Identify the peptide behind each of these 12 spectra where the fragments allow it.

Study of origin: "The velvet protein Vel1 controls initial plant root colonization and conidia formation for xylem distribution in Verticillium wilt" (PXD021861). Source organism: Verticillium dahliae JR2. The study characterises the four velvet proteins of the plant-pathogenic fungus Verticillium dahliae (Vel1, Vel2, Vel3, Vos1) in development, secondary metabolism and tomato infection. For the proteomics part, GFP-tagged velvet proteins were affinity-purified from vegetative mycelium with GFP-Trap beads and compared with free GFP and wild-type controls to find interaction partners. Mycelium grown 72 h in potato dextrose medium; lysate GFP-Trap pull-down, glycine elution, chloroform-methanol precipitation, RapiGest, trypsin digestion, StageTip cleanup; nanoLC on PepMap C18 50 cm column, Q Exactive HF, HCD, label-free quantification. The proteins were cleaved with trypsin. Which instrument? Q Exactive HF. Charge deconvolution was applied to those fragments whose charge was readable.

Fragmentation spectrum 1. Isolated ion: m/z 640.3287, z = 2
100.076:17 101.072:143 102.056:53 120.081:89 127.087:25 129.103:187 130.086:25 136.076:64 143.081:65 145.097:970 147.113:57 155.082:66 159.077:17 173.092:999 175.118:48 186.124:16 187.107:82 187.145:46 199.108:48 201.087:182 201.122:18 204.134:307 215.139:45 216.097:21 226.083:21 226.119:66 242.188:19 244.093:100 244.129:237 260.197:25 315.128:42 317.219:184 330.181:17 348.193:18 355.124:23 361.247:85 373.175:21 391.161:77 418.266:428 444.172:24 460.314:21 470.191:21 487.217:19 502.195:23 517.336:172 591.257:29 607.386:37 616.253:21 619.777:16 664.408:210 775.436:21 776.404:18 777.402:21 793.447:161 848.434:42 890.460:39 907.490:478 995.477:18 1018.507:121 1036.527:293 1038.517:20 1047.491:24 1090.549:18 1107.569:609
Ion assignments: 173.092 (b2) | 145.097 (a2) | 1107.569 (y9) | 907.490 (y7) | 418.266 (y3) | 204.134 (y1) | 1036.527 (y8) | 244.129 (b3) | 664.408 (y5) | 317.219 (y2) | 201.087 (internal-AE) | 517.336 (y4) | 793.447 (y6) | 244.093 (internal-EN) | 120.081 (immonium F) | 187.107 (y1-NH3) | 391.161 (internal-NEF) | 155.082 (b2-H2O) | 226.119 (b3-H2O) | 143.081 (internal-AA) | 102.056 (immonium E) | 187.145 (internal-TL-CO) | 215.139 (internal-TL) | 315.128 (internal-AEN) | 890.460 (y7-NH3) | 444.172 (internal-AENE) | 616.253 (b6) | 470.191 (b5-NH3) | 226.083 (internal-EN-H2O) | 775.436 (y6-H2O) | 373.175 (b4) | 216.097 (internal-EN-CO) | 487.217 (b5) | 348.193 (internal-FVT) | 1090.549 (y9-NH3) | 201.122 (internal-VT) | 330.181 (internal-FVT-H2O) | 186.124 (y1-H2O)
Putative peptide: TAAENEFVTLK(+57.02)
Confidence: 60%
Alternative assignments: another sequence or form 40%
Measured neutral mass: 1278.643 Da

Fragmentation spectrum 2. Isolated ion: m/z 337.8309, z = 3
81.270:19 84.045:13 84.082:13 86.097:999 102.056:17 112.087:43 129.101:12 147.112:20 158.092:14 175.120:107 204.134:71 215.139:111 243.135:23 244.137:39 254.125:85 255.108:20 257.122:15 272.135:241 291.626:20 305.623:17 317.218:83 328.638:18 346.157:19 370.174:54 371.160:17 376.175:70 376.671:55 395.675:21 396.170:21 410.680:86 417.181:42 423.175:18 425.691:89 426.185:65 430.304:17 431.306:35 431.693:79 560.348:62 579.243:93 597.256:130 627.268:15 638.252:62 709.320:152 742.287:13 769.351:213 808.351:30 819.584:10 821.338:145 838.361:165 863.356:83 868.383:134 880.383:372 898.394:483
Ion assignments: 86.097 (immonium L/I) | 898.394 (y7) | 880.383 (y7-H2O) | 272.135 (y2-NH3) | 769.351 (y6) | 215.139 (a2) | 175.120 (y1) | 376.175 (y6-H2O^2) | 638.252 (y5-H2O) | 376.671 (y6-NH3^2) | 112.087 (immonium R-NH3) | 243.135 (b2) | 328.638 (y5^2) | 102.056 (immonium E) | 257.122 (y6^3) | 158.092 (y1-NH3) | 84.045 (immonium E-H2O)
Putative peptide: IEISELNR with a calcium ion in place of two protons (+37.947 Da) (unlocalised)
Confidence: 90%
Alternative assignments: none close
Measured neutral mass: 1010.471 Da

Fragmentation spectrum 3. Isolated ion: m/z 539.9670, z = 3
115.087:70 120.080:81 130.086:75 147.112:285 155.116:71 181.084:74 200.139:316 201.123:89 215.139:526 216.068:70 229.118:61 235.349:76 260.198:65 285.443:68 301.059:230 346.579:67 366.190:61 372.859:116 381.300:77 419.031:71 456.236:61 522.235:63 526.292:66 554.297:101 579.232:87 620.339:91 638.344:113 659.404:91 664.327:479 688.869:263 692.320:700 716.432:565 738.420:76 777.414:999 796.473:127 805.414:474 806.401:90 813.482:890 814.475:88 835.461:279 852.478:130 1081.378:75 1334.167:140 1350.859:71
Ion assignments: 777.414 (a8) | 813.482 (y9) | 692.320 (b7) | 716.432 (y8) | 664.327 (a7) | 805.414 (b8) | 147.112 (y1) | 688.869 (y14^2) | 659.404 (y7) | 579.232 (b6) | 738.420 (y15^2) | 130.086 (y1-NH3) | 115.087 (a2) | 260.198 (y2)
Putative peptide: AAVEEGILPGGGTALIK with a sodium ion in place of a proton (+21.982 Da); the site is not settled
Confidence: 90%
Alternative assignments: none close
Measured neutral mass: 1616.879 Da

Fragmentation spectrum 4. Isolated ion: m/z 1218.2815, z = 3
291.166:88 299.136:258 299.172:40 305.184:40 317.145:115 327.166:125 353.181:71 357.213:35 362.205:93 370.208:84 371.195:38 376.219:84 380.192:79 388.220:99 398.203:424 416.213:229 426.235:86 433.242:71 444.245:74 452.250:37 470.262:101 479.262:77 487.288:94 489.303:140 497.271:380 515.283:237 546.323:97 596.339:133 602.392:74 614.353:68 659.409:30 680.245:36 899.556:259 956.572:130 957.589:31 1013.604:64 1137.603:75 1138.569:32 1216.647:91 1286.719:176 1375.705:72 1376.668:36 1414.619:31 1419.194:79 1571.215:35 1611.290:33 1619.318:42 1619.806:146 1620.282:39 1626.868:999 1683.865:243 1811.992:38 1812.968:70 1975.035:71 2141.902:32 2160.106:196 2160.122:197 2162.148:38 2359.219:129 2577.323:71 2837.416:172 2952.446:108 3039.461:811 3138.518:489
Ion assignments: 1626.868 (y16) | 3039.461 (y29) | 3138.518 (y30) | 398.203 (b5-H2O) | 497.271 (b6-H2O) | 899.556 (y9) | 299.136 (b4-H2O) | 515.283 (b6) | 416.213 (b5) | 2160.122 (y20) | 1286.719 (y13) | 2837.416 (y27) | 1619.806 (y31^2 isotope) | 489.303 (y5) | 596.339 (b7-H2O) | 317.145 (b4) | 2952.446 (y28) | 388.220 (a5) | 487.288 (a6) | 376.219 (y4) | 1419.194 (y27^2) | 602.392 (y6) | 1375.705 (y26^2) | 1975.035 (y18) | 614.353 (b7) | 1013.604 (y10) | 1619.318 (y31^2) | 305.184 (y3) | 299.172 (internal-IGQ) | 1811.992 (y17) | 357.213 (internal-GTVV)
Putative peptide: ASGTVVVSDSGDFASIGQYK(+57.02)PQDATTNPSLILAASK
Confidence: 70%
Alternative assignments: another sequence or form 30%
Measured neutral mass: 3651.823 Da

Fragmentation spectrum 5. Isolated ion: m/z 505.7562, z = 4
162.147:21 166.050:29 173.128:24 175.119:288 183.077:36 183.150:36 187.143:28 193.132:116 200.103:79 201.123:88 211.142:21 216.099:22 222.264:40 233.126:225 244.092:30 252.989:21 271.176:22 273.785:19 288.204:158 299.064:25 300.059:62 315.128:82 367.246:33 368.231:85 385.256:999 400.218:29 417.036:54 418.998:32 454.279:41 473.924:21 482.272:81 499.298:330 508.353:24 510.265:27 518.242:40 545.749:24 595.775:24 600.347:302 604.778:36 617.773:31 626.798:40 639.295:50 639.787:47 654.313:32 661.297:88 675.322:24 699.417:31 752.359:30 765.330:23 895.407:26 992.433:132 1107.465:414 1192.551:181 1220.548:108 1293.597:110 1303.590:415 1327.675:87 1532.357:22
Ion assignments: 385.256 (y3) | 1303.590 (b12-H2O) | 1107.465 (b10) | 499.298 (y4) | 600.347 (y5) | 175.119 (y1) | 1192.551 (a11) | 288.204 (y2) | 992.433 (b9) | 193.132 (y3^2) | 1220.548 (b11) | 201.123 (internal-TV) | 368.231 (y3-NH3) | 315.128 (b3) | 482.272 (y4-NH3) | 200.103 (b2) | 626.798 (y11^2) | 183.077 (b2-NH3) | 367.246 (y3-H2O) | 699.417 (y6) | 244.092 (internal-QD) | 173.128 (internal-TV-CO) | 271.176 (y2-NH3) | 216.099 (internal-TN)
Putative peptide: AQDIQLVADDLTVTNPIR with a calcium ion in place of two protons (+37.947 Da); the site is not settled
Confidence: 90%
Alternative assignments: none close
Protein: Enolase (BJF96_g7533, A0A2J8FR21); Species: Verticillium dahliae; Measured neutral mass: 2018.996 Da

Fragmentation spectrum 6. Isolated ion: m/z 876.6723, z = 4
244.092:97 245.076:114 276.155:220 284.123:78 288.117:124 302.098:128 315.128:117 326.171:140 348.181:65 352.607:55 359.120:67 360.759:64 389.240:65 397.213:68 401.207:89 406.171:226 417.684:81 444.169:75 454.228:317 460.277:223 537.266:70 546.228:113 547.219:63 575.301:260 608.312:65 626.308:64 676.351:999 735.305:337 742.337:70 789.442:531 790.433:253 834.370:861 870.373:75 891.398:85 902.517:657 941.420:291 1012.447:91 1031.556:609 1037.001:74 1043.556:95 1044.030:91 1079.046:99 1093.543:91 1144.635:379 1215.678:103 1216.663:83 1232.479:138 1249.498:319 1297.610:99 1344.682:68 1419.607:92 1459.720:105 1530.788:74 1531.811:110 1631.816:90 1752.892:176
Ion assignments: 676.351 (y6) | 834.370 (b8) | 902.517 (y8) | 1031.556 (y9) | 789.442 (y7) | 1144.635 (y10) | 735.305 (b7) | 1249.498 (b13) | 454.228 (internal-PDIQ) | 575.301 (y5) | 406.171 (b3) | 460.277 (y4) | 276.155 (y2) | 326.171 (internal-PDI) | 1232.479 (b13-NH3) | 302.098 (internal-GDE) | 288.117 (internal-TAD) | 245.076 (internal-DE) | 546.228 (b5-H2O) | 1215.678 (y11) | 244.092 (internal-EGG) | 1419.607 (b15) | 1631.816 (y15) | 891.398 (b9) | 284.123 (internal-APD) | 1530.788 (y14) | 359.120 (internal-GDEG) | 389.240 (y3) | 626.308 (internal-PDIQTA) | 547.219 (b5-NH3)
Putative peptide: (+57.02)-YGQSAGNVGDEGGVAPDIQTADEALELITDAIEK
Confidence: 65%
Alternative assignments: another sequence or form 35%
Measured neutral mass: 3502.660 Da

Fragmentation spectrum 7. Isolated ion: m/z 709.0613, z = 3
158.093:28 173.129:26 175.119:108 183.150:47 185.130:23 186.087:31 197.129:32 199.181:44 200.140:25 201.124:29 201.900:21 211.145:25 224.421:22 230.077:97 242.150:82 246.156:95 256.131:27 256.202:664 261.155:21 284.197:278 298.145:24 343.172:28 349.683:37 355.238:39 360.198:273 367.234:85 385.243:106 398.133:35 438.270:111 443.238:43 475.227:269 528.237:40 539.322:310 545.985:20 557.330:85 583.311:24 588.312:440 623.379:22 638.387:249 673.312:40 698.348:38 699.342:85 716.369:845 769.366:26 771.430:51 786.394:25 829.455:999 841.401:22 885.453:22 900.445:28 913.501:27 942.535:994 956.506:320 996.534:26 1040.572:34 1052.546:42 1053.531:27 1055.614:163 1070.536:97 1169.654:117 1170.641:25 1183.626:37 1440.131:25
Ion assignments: 829.455 (y7) | 942.535 (y8) | 716.369 (y6) | 256.202 (a2) | 588.312 (y5) | 956.506 (b9) | 539.322 (b5-H2O) | 284.197 (b2) | 360.198 (y3) | 475.227 (y4) | 638.387 (b6-H2O) | 1055.614 (y9) | 1169.654 (y10) | 438.270 (b4-H2O) | 175.119 (y1) | 385.243 (b3) | 1070.536 (b10) | 230.077 (internal-DN) | 246.156 (y2) | 699.342 (y6-NH3) | 367.234 (b3-H2O) | 557.330 (b5) | 242.150 (internal-LQ) | 771.430 (b7) | 1052.546 (b10-H2O) | 698.348 (y6-H2O) | 349.683 (y6-H2O^2) | 1183.626 (b11) | 186.087 (internal-NA) | 201.124 (internal-TV) | 343.172 (y3-NH3) | 158.093 (y1-NH3) | 1053.531 (b10-NH3) | 173.129 (internal-TV-CO) | 885.453 (b8)
Putative peptide: (+57.02)-ILTATVDNANILLQIDNAR
Confidence: 70%
Alternative assignments: another sequence or form 30%
Measured neutral mass: 2124.162 Da

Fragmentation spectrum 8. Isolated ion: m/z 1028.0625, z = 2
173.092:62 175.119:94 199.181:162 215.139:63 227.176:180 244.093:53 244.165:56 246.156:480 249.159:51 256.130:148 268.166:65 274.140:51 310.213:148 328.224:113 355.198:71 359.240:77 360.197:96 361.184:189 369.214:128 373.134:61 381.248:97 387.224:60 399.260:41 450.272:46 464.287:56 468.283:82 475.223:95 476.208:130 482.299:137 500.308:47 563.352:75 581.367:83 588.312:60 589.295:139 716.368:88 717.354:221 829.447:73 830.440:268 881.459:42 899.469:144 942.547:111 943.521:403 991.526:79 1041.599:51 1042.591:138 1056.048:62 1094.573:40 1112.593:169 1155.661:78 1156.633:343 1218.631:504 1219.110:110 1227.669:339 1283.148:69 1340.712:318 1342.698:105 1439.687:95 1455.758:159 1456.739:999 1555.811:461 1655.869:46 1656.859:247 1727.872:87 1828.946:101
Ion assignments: 1456.739 (y13) | 246.156 (y2) | 1555.811 (y14) | 943.521 (y8) | 1156.633 (y10) | 1227.669 (y11) | 830.440 (y7) | 1656.859 (y15) | 717.354 (y6) | 361.184 (y3) | 227.176 (b2) | 1112.593 (b11) | 199.181 (a2) | 310.213 (b3-H2O) | 256.130 (internal-TAT-H2O) | 589.295 (y5) | 1042.591 (y9) | 482.299 (b5-H2O) | 476.208 (y4) | 328.224 (b3) | 1828.946 (y17) | 381.248 (b4-H2O) | 175.119 (y1) | 581.367 (b6-H2O) | 215.139 (internal-LT) | 173.092 (internal-TA) | 387.224 (internal-LTAT) | 274.140 (internal-TAT) | 500.308 (b5) | 399.260 (b4)
Putative peptide: ILTATVDNANVLLQIDN(+0.98)AR
Confidence: 98%
Alternative assignments: none close
Monoisotopic mass: 2054.1008 Da; Backbone bonds with an ion: 16 of 18; Protein: Keratin, type I cytoskeletal 14 (KRT14, P02533); Species: Homo sapiens; Measured neutral mass: 2054.110 Da

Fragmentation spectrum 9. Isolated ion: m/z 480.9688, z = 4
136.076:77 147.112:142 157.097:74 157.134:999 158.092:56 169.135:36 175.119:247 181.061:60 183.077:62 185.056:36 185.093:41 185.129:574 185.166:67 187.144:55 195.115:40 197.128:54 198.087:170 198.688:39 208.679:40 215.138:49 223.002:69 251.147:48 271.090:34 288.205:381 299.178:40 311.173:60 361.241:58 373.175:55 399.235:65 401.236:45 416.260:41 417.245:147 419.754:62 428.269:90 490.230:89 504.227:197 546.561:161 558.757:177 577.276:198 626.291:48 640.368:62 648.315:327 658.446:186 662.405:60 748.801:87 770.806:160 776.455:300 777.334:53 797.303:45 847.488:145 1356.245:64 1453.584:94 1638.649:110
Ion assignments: 157.134 (a2) | 185.129 (b2) | 288.205 (y2) | 648.315 (y5) | 175.119 (y1) | 577.276 (y4) | 546.561 (y15^3) | 770.806 (y14^2) | 417.245 (y3) | 1453.584 (y13) | 157.097 (internal-PS-CO) | 399.235 (y3-H2O) | 158.092 (y1-NH3) | 197.128 (internal-VP) | 185.093 (internal-PS) | 169.135 (internal-VP-CO)
Putative peptide: AIVPSGASTGQHEAC(+57.02)ELR with a calcium ion in place of two protons (+37.947 Da); the site is not settled
Confidence: 90%
Alternative assignments: none close
Protein: Enolase (BJF96_g7533, A0A2J8FR21); Species: Verticillium dahliae; Measured neutral mass: 1919.846 Da

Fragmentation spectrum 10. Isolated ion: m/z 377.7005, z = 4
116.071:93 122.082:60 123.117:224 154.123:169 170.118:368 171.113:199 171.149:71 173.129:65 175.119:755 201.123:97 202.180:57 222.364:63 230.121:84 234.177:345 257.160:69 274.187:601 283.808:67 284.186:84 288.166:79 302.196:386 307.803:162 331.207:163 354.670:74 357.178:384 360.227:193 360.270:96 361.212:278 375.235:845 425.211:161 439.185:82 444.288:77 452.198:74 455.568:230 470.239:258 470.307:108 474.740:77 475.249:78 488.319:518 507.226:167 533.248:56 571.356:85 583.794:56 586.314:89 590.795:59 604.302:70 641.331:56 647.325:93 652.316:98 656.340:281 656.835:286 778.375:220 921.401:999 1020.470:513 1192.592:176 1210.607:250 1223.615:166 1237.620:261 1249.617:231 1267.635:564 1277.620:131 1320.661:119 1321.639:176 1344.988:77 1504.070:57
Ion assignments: 375.235 (y3) | 175.119 (y1) | 274.187 (y2) | 488.319 (y4) | 1020.470 (b10) | 656.340 (y12^2) | 1210.607 (y11) | 1192.592 (y11-H2O) | 470.307 (y4-H2O) | 647.325 (y12-H2O^2) | 257.160 (y2-NH3)
Putative peptide: VPTANVSVVDLTVR and a calcium ion in place of two protons (+37.947 Da), position not fixed by the fragments
Confidence: 40%
Alternative assignments: another sequence or form 60%
Measured neutral mass: 1506.773 Da

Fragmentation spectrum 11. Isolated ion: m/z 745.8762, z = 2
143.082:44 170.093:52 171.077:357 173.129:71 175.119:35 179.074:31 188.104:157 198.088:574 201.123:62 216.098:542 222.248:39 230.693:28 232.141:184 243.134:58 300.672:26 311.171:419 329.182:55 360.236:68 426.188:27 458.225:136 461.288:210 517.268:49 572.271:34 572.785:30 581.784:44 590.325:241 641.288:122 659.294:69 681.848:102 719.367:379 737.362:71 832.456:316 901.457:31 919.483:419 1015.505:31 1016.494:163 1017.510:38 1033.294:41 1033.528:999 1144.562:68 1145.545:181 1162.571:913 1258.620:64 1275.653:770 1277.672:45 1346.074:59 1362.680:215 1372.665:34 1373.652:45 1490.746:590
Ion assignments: 1033.528 (y9) | 1162.571 (y10) | 1275.653 (y11) | 1490.746 (precursor) | 198.088 (b2-H2O) | 216.098 (b2) | 311.171 (b3-H2O) | 919.483 (y8) | 719.367 (y6) | 832.456 (y7) | 590.325 (y5) | 1362.680 (y12) | 461.288 (y4) | 232.141 (y2) | 1145.545 (y10-NH3) | 1016.494 (y9-NH3) | 188.104 (a2) | 458.225 (b4) | 641.288 (b6-H2O) | 681.848 (y12^2) | 737.362 (precursor-NH3^2) | 173.129 (internal-SL-CO) | 659.294 (b6) | 360.236 (y3) | 1144.562 (y10-H2O) | 1258.620 (y11-NH3) | 201.123 (internal-SL) | 243.134 (internal-LE) | 329.182 (b3) | 517.268 (y9^2) | 581.784 (y10^2) | 175.119 (y1) | 572.271 (b5) | 572.785 (y10-H2O^2)
Putative peptide: (+57.02)-ASLENSLEETKGR
Confidence: 90%
Alternative assignments: none close
Monoisotopic mass: 1489.7373 Da; Backbone bonds with an ion: 12 of 12; Measured neutral mass: 1489.738 Da

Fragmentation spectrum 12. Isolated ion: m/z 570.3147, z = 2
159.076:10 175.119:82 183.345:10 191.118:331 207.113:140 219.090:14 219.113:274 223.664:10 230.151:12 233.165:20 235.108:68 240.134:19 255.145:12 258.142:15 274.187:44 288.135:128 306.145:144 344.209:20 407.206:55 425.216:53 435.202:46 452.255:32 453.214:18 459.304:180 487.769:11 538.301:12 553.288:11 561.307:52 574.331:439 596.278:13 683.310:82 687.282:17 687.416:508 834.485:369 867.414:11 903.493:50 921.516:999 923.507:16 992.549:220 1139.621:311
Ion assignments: 921.516 (y7) | 687.416 (y5) | 574.331 (y4) | 834.485 (y6) | 191.118 (a2) | 1139.621 (precursor) | 219.113 (b2) | 992.549 (y8) | 459.304 (y3) | 306.145 (b3) | 207.113 (internal-SF-CO) | 288.135 (b3-H2O) | 175.119 (y1) | 235.108 (internal-SF) | 425.216 (a4) | 561.307 (precursor-H2O^2) | 435.202 (b4-H2O) | 274.187 (y2) | 452.255 (y7-H2O^2) | 344.209 (y5^2) | 453.214 (b4) | 159.076 (internal-AS)
Putative peptide: FASFIDK(+57.02)VR
Confidence: 75%
Alternative assignments: another sequence or form 25%
Measured neutral mass: 1138.615 Da